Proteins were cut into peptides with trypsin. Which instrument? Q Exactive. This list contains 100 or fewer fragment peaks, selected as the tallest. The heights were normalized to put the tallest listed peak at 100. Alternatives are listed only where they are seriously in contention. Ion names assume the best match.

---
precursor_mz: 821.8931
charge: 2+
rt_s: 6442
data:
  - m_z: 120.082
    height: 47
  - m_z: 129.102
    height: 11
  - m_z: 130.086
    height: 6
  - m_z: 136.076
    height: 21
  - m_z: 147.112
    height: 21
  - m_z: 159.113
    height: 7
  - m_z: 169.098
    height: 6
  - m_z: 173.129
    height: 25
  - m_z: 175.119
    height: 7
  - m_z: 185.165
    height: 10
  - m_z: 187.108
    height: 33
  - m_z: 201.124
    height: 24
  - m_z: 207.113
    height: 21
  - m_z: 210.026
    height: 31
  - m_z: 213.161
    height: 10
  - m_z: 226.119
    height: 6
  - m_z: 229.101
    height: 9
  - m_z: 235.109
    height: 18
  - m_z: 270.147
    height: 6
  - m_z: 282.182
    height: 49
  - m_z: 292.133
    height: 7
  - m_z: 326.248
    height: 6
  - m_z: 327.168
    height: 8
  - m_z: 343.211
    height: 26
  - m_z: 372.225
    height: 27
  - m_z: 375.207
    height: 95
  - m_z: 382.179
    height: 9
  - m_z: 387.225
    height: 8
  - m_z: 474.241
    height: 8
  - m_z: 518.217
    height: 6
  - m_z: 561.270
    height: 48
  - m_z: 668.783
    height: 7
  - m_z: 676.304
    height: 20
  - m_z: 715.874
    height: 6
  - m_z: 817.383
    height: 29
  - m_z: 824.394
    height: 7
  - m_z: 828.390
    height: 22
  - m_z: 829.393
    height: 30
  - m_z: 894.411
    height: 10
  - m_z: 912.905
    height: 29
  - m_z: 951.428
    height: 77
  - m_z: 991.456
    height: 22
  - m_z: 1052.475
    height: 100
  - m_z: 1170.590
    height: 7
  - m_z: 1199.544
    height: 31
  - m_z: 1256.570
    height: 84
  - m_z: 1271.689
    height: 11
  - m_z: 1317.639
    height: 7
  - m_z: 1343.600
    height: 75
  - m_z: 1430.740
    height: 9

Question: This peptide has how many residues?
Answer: Residue count: 16.

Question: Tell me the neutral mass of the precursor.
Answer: Taking the proton mass 1.00728 off the m/z and then multiplying by 2 gives 1641.772 Da.

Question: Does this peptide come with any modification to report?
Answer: No modifications to list.

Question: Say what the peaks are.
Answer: 147.112 = y1, 375.207 = y3, 561.270 = y5, 676.304 = y6, 894.411 = y8, 951.428 = y9, 1052.475 = y10, 1199.544 = y11, 1256.570 = y12, 1343.600 = y13, 187.108 = b2, 387.225 = b4, 129.102 = y1-H2O, 130.086 = y1-NH3, 169.098 = b2-H2O, 282.182 = b3-H2O, 159.113 = a2, 173.129 = internal SL-CO, 201.124 = internal SL, 229.101 = internal PM, 292.133 = internal SGF, 120.082 = immonium F

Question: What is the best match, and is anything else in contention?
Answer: VSLSGFTGAFDGEPMK, probability 99%

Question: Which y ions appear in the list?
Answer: y1, y3, y5, y6, y8, y9, y10, y11, y12 and y13.